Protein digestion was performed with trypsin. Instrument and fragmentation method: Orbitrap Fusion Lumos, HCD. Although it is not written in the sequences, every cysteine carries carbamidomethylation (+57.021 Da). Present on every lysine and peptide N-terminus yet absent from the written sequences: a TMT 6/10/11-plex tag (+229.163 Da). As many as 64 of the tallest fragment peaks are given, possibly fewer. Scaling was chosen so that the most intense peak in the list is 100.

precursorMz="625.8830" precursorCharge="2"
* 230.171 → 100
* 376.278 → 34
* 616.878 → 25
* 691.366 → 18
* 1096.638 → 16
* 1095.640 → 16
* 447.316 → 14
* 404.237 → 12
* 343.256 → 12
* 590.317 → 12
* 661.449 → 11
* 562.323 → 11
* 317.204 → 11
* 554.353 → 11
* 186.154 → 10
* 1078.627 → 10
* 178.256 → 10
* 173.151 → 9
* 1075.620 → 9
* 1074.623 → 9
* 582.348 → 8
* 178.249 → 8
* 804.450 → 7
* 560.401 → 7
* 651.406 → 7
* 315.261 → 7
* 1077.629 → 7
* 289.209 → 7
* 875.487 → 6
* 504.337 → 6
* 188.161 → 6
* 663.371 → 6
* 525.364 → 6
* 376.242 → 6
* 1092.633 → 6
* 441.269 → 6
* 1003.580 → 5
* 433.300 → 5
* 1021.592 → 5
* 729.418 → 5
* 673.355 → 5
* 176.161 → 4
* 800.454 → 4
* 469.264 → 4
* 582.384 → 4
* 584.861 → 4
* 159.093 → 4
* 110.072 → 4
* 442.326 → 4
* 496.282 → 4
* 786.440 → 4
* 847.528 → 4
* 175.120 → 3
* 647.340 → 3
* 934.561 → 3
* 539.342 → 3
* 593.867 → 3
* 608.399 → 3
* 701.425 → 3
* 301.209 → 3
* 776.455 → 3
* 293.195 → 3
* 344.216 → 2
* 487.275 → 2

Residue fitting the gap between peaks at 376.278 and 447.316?
For a gap of 71.038, the match is alanine (A), with residue mass 71.037.

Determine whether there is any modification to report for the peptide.
No reportable modification.

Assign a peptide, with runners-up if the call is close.
SSWTIAK
Certainty: 99%
Lower-ranked matches: none found

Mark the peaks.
{"376.278": "y1", "447.316": "y2", "560.401": "y3", "661.449": "y4", "847.528": "y5", "934.561": "y6", "317.204": "b1", "404.237": "b2", "590.317": "b3", "691.366": "b4", "804.450": "b5", "875.487": "b6", "673.355": "b4-H2O", "786.440": "b5-H2O", "289.209": "a1", "376.242": "a2", "562.323": "a3", "663.371": "a4", "776.455": "a5", "616.878": "prec-H2O++", "159.093": "imm. W", "230.171": "whole tag"}

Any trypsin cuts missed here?
None.

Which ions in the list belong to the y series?
y1, y2, y3, y4, y5 and y6.

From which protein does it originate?
Binding-protein-dependent transport systems inner membrane component (Dhaf_1273, B8G212), residues 186 to 192.

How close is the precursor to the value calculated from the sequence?
+6.3 ppm, based on a calculated m/z of 625.8791.